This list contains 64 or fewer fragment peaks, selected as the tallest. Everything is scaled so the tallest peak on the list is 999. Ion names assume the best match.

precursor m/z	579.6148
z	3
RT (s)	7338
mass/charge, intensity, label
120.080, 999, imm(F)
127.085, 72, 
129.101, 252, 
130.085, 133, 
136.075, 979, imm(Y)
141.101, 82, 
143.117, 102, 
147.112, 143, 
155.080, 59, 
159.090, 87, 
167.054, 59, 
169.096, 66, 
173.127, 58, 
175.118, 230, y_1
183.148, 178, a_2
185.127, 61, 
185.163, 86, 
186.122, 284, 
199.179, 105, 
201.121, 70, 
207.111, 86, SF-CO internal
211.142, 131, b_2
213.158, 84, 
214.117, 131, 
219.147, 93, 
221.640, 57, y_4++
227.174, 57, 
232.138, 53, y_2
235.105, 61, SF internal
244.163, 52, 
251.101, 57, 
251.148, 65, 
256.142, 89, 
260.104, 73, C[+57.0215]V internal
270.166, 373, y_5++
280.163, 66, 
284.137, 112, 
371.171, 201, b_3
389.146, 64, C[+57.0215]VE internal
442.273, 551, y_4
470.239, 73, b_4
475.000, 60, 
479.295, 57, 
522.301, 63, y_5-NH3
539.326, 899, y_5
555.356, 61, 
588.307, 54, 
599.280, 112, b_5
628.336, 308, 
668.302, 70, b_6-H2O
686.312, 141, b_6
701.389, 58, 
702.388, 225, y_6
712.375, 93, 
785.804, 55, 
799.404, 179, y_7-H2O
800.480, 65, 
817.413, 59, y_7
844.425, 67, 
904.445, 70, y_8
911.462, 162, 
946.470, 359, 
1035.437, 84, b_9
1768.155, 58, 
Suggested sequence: PLC[+57.0215]VESFSDYPPLGR
Estimated confidence: 99%
Mods: carbamidomethylation on C3
Elemental formula: C78H117N19O24S
Share of listed intensity explained: 60%
Bond coverage: 12 of 14
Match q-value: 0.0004
Organism: Sparus aurata
Measured neutral mass: 1735.823 Da
Order not shown by the fragments: P1-L2, P12-L13

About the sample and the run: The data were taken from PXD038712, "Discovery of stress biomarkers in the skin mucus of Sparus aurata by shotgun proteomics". Taxonomy: Sparus aurata. Sample conditions: material: skin mucus; treatment: repeated net-handling. The peptides result from digestion with trypsin. Mass spectrometer used: Q Exactive.